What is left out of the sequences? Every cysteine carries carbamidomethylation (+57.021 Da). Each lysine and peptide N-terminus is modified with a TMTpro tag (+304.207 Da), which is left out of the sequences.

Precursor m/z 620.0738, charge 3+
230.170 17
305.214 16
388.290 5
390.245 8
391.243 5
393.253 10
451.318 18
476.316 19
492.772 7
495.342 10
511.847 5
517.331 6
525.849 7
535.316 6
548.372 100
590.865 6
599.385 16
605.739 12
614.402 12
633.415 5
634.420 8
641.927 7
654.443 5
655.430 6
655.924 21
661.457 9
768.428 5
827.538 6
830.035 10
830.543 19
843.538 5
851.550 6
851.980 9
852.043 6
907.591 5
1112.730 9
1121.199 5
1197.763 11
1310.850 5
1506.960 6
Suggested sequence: KGR(cit)VFIPK - 80%
What each peak is: cleaved tag = 305.21, y1 = 451.32, b3²⁺ = 476.32, b4-NH3²⁺ = 517.33, b4²⁺ = 525.85, y2 = 548.37, b5-NH3²⁺ = 590.87, b5²⁺ = 599.39, precursor-NH3³⁺ = 614.40, b6²⁺ = 655.92, y3 = 661.46, y5 = 907.59, b5 = 1197.76, b6 = 1310.85

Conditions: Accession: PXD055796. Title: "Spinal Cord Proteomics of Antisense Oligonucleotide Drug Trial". The sample was taken from Homo sapiens. The sample: run type: fraction series; material: spinal cord tissue; extract: high-pH reversed-phase peptide fraction; fraction: 43. Cleavage enzyme: trypsin. Note that the data were acquired on Orbitrap Astral with HCD fragmentation.